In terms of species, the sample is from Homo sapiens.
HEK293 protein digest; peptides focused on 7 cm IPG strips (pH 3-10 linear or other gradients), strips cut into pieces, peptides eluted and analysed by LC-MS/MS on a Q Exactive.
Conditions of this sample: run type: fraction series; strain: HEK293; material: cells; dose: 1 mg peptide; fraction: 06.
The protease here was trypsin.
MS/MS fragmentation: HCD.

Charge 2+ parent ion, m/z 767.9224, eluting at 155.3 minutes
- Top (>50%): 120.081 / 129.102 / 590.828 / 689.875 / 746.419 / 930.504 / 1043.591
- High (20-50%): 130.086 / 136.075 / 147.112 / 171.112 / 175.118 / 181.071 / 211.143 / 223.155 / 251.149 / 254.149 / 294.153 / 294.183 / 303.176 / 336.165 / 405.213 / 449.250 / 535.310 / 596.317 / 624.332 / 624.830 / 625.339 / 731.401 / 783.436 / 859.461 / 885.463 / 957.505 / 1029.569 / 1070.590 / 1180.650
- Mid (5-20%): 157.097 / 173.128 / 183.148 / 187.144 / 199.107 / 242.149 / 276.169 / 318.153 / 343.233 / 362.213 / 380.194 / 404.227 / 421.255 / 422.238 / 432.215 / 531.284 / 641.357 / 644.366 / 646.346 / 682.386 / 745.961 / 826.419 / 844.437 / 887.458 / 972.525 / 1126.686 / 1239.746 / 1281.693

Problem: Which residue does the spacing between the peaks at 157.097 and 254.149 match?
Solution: The spacing comes out at 97.052. That corresponds to proline (P), residue mass 97.053.

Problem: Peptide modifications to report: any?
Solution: The answer is yes: carbamylation on the N-terminus.

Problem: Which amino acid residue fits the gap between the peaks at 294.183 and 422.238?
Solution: The interval measures 128.055 and matches glutamine (Q), residue mass 128.059.

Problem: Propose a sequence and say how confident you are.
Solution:
1. [Carbamyl]-IPTHLFTFIQFK	confident

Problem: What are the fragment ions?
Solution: Imm-F 120.081; a1 129.102; y1-NH3 130.086; y1 147.112; b1 157.097; int(PT-CO) 171.112; int(PT) 199.107; int(HL-CO) 223.155; int(IQ) 242.149; int(HL) 251.149; b2 254.149; y2-H2O 276.169; y2 294.183; int(PTH-H2O) 318.153; int(PTH) 336.165; y3-H2O 404.227; y3-NH3 405.213; y3 422.238; int(PTHL) 449.250; y9^2 590.828; int(PTHLF) 596.317; y10^2 641.357; y5 682.386; y11^2 689.875; y6 783.436; y7 930.504; y8 1043.591; y9 1180.650; y10 1281.693

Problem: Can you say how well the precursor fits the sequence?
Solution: A theoretical m/z of 767.9245 puts the error at -2.7 ppm.

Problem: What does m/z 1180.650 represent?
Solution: At m/z 1180.650 the ion is y9, which denotes the last 9 residues (HLFTFIQFK), charge 1+.

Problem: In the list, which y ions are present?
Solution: y1, y2, y3, y5, y6, y7, y8, y9, y10 and y11.

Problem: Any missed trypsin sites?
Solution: Zero.